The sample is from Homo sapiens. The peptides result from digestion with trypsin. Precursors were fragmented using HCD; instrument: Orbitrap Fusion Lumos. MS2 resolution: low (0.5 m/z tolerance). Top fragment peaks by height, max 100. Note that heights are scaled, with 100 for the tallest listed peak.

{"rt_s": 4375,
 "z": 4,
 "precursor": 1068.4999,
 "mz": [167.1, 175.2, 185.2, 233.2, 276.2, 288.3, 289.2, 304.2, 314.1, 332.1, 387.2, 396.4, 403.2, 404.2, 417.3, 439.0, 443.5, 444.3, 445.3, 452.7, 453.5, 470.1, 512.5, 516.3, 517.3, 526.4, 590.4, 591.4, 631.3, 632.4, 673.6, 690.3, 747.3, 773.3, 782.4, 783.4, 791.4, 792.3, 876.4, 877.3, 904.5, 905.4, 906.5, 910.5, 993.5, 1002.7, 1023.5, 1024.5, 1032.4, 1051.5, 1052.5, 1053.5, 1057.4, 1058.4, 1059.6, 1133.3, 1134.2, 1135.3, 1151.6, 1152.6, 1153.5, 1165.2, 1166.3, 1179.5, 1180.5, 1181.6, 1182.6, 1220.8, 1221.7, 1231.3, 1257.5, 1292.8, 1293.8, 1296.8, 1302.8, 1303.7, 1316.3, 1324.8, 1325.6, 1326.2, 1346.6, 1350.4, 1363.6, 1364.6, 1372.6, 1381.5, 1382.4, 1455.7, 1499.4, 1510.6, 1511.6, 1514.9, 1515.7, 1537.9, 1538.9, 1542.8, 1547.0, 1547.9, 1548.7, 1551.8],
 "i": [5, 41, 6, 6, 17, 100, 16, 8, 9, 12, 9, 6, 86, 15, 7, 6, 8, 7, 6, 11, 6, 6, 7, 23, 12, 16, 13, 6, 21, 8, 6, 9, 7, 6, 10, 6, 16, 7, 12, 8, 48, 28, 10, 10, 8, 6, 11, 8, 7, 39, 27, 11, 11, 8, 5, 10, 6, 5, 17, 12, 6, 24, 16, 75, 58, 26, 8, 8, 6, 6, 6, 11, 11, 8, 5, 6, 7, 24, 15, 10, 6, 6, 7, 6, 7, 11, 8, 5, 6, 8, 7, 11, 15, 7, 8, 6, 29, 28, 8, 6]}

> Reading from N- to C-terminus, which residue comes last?
R = arginine.

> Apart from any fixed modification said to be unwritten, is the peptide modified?
Yes: carbamidomethylation on C3, oxidation on M29 and trioxidation on C31.

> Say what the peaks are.
y1 (175.2) | y2 (288.3) | y3 (403.2) | y4 (516.3) | y5 (631.3) | y6 (782.4) | y7 (910.5) | y8 (1057.4) | y10 (1257.5) | y23²⁺ (1324.8) | y24²⁺ (1381.5) | y27²⁺ (1547.0) | b2 (304.2) | b5 (690.3) | b6 (791.4) | b6²⁺ (396.4) | b7 (904.5) | b7²⁺ (452.7) | b8 (1051.5) | b8²⁺ (526.4) | b9 (1179.5) | b9²⁺ (590.4) | b11 (1363.6) | b12 (1510.6) | b6-H2O (773.3) | b11-NH3 (1346.6) | a2 (276.2) | a7 (876.4) | a8 (1023.5) | a9 (1151.6) | y3+i (404.2) | y5+i (632.4) | y6+i (783.4) | b6+i (792.3) | b7+i (905.4) | b8+i (1052.5) | y8+i (1058.4) | b9+i (1180.5) | b11+i (1364.6) | b12+i (1511.6)

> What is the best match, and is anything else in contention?
FRC[Carbamidomethyl]PETLFQPSFIGMESAGIHETTYNSIM[Oxidation]KC[Trioxidation]DIDIR
ID confidence: 0.85

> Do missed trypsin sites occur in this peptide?
The count is 2, after R2 and K30.

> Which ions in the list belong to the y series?
y1, y2, y3, y4, y5, y6, y7, y8, y10, y23, y24 and y27.

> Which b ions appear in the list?
b2, b5, b6, b7, b8, b9, b11 and b12.